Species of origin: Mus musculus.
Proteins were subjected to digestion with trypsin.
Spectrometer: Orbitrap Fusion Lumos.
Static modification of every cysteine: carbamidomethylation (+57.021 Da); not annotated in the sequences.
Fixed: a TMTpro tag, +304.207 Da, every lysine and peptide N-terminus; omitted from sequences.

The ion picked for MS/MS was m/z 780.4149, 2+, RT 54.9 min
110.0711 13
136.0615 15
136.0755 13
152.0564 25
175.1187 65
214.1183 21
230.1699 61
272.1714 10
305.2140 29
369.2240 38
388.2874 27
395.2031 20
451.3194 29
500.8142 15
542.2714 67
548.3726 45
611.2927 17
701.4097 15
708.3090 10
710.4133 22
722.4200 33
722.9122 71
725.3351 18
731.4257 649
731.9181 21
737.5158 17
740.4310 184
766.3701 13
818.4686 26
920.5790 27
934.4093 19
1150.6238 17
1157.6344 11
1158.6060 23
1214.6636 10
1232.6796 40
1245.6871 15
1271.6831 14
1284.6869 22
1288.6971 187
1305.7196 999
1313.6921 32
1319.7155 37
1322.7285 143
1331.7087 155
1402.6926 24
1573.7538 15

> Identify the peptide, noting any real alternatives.
KNS(ph)FGYR
Confidence: secure
Close rivals: none close

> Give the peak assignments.
imm Y	136.0755
y1	175.1187
tag ion	305.2140
y3	395.2031
y4	542.2714
y5-H3PO4	611.2927
y6-H3PO4	725.3351
prec-H3PO4^2+	731.4257
b1	737.5158
b3-H3PO4	920.5790

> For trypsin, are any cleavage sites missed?
The peptide has 1, after K1.

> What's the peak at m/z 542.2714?
At m/z 542.2714 the ion is y4, which denotes the last 4 residues (FGYR), charge 1+.